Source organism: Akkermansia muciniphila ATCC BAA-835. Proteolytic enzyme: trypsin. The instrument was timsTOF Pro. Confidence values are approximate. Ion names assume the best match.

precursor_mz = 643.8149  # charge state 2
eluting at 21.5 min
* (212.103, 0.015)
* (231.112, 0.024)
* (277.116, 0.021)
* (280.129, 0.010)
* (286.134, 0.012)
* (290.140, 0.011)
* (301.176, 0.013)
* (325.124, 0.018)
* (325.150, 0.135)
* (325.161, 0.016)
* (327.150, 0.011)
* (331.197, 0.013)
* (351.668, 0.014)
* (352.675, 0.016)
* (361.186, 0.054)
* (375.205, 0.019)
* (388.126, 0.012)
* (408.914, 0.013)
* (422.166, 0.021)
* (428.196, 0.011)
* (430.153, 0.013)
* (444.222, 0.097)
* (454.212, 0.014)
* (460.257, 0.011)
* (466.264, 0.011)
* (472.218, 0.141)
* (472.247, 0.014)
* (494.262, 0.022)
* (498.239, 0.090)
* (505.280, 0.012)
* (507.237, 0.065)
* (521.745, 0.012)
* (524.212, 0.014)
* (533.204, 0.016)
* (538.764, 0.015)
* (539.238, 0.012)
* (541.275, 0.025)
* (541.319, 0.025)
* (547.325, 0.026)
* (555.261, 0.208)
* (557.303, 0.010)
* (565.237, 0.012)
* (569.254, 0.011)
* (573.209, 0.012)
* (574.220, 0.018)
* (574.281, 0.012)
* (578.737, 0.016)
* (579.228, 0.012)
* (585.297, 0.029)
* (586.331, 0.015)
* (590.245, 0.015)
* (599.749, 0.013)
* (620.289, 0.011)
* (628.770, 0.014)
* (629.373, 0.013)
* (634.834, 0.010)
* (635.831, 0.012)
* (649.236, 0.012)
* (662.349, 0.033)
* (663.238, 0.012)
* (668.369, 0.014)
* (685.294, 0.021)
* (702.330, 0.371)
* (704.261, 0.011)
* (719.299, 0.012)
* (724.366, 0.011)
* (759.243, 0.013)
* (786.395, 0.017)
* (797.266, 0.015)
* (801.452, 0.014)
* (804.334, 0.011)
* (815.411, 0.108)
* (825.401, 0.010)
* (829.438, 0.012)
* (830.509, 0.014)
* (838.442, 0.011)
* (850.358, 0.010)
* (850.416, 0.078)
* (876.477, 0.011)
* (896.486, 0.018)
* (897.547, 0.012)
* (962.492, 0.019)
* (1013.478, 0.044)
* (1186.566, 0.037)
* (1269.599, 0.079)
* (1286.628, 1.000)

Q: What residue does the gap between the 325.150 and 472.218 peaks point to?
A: Observed 147.068, residue mass 147.068, matched to phenylalanine (F).

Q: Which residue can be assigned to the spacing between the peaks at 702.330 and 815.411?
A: Gap of 113.081 observed, consistent with residue mass 113.084 for leucine or isoleucine (L/I).

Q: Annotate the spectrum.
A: 290.14 y2; 325.15 b3; 351.67 y6^2+; 361.19 y3; 444.22 a4; 454.21 b4-18; 472.22 b4; 498.24 y4; 538.76 y9^2+; 555.26 y5; 557.30 a5; 585.30 b5; 685.29 y6-17; 702.33 y6; 815.41 y7; 962.49 y8; 1286.63 prec

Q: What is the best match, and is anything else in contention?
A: [-17.0265]-QVNFLFGHADR
Chance of being right: 99%

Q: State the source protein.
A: Uncharacterized protein (Amuc_0353, B2UMY6), residues 168 to 178.

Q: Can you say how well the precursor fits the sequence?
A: m/z (calc) = 643.8175; error = -4.0 ppm.

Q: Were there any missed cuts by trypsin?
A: There are none.

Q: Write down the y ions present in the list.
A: y2, y3, y4, y5, y6, y7, y8 and y9.